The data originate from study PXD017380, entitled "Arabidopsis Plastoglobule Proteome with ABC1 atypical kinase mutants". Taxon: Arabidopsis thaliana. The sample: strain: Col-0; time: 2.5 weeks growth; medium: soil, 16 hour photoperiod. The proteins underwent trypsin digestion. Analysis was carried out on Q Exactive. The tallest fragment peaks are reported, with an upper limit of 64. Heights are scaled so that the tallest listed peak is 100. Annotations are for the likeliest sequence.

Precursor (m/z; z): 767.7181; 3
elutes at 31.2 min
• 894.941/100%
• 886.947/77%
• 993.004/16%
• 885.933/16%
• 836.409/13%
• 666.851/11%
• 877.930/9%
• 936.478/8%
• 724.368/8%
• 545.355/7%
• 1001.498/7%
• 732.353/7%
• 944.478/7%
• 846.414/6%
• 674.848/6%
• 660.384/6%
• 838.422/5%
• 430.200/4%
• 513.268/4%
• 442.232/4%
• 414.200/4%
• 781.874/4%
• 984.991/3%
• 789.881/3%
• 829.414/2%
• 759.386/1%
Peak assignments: 545.355 is y4, 660.384 is y5, 666.851 is y11(2+), 724.368 is y12(2+), 781.874 is y13(2+), 838.422 is y14(2+), 894.941 is y15(2+), 944.478 is y16(2+), 1001.498 is y17(2+), 414.200 is b4, 513.268 is b5, 829.414 is y14-H2O(2+), 885.933 is y15-H2O(2+), 836.409 is b8-H2O, 442.232 is int(DLNV)
What it could be: {"ADLNVP[Oxidation]LDDNQTITDDTRIR": "35%", "something else": "65%"}